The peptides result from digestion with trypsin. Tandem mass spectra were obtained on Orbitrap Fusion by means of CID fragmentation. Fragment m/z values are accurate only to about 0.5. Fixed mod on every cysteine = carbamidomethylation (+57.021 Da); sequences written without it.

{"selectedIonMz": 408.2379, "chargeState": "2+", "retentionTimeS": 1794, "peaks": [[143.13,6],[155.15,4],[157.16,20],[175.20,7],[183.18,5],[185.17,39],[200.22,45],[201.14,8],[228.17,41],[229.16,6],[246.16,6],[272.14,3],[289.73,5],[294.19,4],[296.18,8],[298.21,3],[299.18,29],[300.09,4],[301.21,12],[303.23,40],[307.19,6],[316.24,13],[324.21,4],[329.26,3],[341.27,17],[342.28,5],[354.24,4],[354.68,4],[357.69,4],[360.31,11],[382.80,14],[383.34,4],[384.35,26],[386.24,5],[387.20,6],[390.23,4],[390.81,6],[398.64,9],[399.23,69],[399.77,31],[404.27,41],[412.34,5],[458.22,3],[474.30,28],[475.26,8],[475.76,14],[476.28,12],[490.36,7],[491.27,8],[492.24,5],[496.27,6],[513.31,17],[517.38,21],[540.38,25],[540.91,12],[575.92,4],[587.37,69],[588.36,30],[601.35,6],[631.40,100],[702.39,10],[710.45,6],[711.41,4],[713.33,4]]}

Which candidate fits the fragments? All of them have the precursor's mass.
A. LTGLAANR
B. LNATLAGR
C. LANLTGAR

C, LANLTGAR. Per candidate, the matched b and y ions number 6 for A, 10 for B and 12 for C.

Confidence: 99%
Assigned peaks: y1 175.20 | y2 246.16 | y3 303.23 | y4 404.27 | y5 517.38 | y6 631.40 | y6²⁺ 316.24 | y7 702.39 | b2 185.17 | b3 299.18 | b4 412.34 | b5 513.31 | y2-H2O 228.17 | y4-H2O 386.24 | y4-NH3 387.20 | b5-NH3 496.27 | a4 384.35 | a2 or y1-H2O 157.16 | p-H2O²⁺ 399.23